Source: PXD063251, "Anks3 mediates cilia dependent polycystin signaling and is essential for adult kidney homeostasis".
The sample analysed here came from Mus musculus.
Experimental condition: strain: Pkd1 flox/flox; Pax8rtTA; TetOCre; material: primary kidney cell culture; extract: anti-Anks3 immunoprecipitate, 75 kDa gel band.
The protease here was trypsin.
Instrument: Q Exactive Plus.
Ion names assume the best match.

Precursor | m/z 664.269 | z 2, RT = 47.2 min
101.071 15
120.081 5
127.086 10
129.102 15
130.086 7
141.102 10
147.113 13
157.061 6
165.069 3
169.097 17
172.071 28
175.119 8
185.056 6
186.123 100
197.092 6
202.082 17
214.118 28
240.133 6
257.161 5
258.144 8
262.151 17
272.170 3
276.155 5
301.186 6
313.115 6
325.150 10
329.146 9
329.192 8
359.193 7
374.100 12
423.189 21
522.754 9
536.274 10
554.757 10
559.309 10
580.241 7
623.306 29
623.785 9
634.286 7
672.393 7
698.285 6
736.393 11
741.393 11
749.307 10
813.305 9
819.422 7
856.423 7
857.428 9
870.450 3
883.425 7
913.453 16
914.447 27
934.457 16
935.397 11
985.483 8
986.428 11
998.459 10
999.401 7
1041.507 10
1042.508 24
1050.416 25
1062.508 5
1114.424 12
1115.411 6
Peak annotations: 147.11 = y1+ | 698.29 = y5+ | 813.31 = y6+ | 999.40 = y7+ | 1114.42 = y8+ | 214.12 = b2+ | 329.15 = b3+ | 129.10 = y1-H2O+ | 130.09 = y1-NH3+ | 257.16 = y2-H2O+ | 258.14 = y2-NH3+ | 634.29 = y5-CH4SO+ | 935.40 = y7-CH4SO+ | 1050.42 = y8-CH4SO+ | 197.09 = b2-NH3+ | 186.12 = a2+ | 101.07 = Imm-Q
Candidate peptides: {"NVDWDM(+15.99)M(+15.99)EQK": "99%"}
Elemental formula: C54H82N14O21S2
Intensity explained: 36%
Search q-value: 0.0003
Species: Mus musculus
Precursor neutral mass: 1326.523 Da
Order taken from the database: N1-V2, M6-Q9
Apparently also in the isolation window: GGGLGQGVQGDAGPR [z=2] - 172.07 = b3+ | 175.12 = y1+ | 272.17 = y2+ | 329.19 = y3+ | 856.42 = y9+ | 1041.51 = y11+